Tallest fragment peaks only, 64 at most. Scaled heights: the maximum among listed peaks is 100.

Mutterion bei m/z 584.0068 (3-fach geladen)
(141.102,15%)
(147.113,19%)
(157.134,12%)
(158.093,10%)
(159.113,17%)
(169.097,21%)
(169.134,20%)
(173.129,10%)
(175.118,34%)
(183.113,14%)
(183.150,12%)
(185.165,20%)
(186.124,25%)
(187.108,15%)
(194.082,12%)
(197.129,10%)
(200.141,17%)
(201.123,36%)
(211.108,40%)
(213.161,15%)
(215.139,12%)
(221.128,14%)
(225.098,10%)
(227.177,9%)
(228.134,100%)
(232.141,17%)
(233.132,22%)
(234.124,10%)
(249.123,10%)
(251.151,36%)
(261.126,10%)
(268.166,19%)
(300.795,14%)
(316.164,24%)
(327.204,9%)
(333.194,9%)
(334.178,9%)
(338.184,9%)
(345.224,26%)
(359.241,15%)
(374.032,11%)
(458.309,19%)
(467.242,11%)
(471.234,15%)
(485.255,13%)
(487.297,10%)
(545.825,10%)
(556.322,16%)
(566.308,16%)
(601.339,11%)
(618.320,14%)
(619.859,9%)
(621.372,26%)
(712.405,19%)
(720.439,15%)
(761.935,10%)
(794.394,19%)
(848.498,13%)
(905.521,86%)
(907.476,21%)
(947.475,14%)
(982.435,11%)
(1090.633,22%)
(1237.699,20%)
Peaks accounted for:
* 175.12 = y1 +R
* 232.14 = y2 +G
* 345.22 = y3 +L
* 458.31 = y4 +I
* 621.37 = y5 +Y
* 720.44 = y6 +V
* 848.50 = y7 +Q
* 905.52 = y8 +G
* 1090.63 = y9 +K[Carbamidomethyl]
* 545.83 = y9 2+
* 1237.70 = y10 +F
* 712.41 = y12 2+ +SV
* 761.94 = y13 2+ +V
* 228.13 = b2 +VQ
* 327.20 = b3 +V
* 158.09 = y1-NH3
* 211.11 = b2-NH3
* 556.32 = b10-H2O 2+
* 200.14 = a2
* 159.11 = int(VS-CO)
* 169.10 = int(VS-H2O)
* 187.11 = int(VS)
* 227.18 = int(IL)
* 316.16 = int(SVF-H2O)
* 333.19 = int(FK[Carbamidomethyl])
* 334.18 = int(SVF)
Putative peptide: VQVSVFK[Carbamidomethyl]GQVYILGR
Conf.: strong, 90%
Elemental formula: C81H132N22O21
Theoretical neutral mass: 1748.9937 Da
Precursor mass error: +2.8 ppm
Matched intensity: 52%
Cleavages seen: 12 of 14
Organism: Rattus norvegicus
Precursor neutral mass: 1748.999 Da
Stretches of unproven order: V1-Q2, S4-V5

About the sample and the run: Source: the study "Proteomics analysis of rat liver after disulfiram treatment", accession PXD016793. Sample organism: Rattus norvegicus. Sample details: strain: Sprague-Dawley; material: liver; treatment: none (standard diet alone); dose: 0 mg/kg body weight; medium: standard diet; time: 12 weeks. Digestion of the proteins employed trypsin. Recorded with HCD fragmentation (instrument: Q Exactive).